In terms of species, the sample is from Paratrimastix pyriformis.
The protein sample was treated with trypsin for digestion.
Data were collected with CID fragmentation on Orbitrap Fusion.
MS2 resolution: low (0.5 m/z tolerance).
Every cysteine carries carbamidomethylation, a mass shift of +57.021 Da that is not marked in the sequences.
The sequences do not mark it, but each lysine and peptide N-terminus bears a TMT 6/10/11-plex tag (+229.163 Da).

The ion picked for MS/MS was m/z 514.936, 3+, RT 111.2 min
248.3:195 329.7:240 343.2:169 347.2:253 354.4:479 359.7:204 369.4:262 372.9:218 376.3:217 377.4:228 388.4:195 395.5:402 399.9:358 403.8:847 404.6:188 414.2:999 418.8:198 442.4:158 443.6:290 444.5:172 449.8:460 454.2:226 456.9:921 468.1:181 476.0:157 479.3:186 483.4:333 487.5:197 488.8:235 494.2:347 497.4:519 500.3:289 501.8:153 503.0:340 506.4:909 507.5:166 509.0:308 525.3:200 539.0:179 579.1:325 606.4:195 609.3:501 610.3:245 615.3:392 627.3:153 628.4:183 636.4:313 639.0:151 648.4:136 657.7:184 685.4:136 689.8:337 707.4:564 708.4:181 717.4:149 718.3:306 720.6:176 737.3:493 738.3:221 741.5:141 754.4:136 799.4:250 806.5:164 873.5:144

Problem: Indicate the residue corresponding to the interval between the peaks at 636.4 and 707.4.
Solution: Gap 71.0: alanine (A), residue mass 71.0.

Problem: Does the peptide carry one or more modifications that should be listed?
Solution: No, nothing to report.

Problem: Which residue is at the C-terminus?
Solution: Arginine, symbol R.

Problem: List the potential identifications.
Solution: FCVAVQDFATR (confidence 0.99)

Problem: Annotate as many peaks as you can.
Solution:
  347.2 y3
  494.2 y4
  609.3 y5
  737.3 y6
  369.4 y6(2+)
  418.8 y7(2+)
  454.2 y8(2+)
  636.4 b3
  707.4 b4
  806.5 b5
  403.8 b5(2+)
  525.3 b7(2+)
  509.0 prec-18(3+)
  610.3 y5 M+1
  708.4 b4 M+1
  738.3 y6 M+1

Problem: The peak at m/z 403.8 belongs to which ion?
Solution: The peak at m/z 403.8 is assigned to b5(2+), which represents the first 5 residues (FCVAV), charge 2+.